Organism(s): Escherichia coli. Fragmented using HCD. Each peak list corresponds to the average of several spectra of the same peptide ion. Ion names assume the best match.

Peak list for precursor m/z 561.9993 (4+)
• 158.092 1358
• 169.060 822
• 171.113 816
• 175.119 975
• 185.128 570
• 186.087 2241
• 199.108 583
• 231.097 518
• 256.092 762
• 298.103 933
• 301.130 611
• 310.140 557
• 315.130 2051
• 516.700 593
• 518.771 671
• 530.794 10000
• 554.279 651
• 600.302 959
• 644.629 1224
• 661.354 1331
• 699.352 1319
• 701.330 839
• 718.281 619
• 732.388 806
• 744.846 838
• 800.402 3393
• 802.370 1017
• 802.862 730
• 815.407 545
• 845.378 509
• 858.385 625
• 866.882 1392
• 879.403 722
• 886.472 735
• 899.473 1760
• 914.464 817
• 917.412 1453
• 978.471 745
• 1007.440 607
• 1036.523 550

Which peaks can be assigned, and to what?
175.119: y1 +R
699.352: y6
800.402: y7 +T
899.473: y8 +V
1036.523: y9 +H
518.771: y9(2+)
600.302: y10(2+) +Y
701.330: y12(2+) +SD
744.846: y13(2+) +S
802.370: y14(2+) +D
866.882: y15(2+) +E
917.412: y16(2+) +T
186.087: b2 +NA
315.130: b3 +E
169.060: b2-17
298.103: b3-17
158.092: a2
171.113: int. PT-28
199.108: int. PT
231.097: int. TE
301.130: int. YH
802.862: y14(2+) 13C

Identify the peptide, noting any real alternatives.
NAEPTEDSSDYHVTTSQHAR
Confidence: 0.99

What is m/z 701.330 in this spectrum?
Assignment for m/z 701.330: y12(2+), i.e. the last 12 residues (SDYHVTTSQHAR), charge 2+.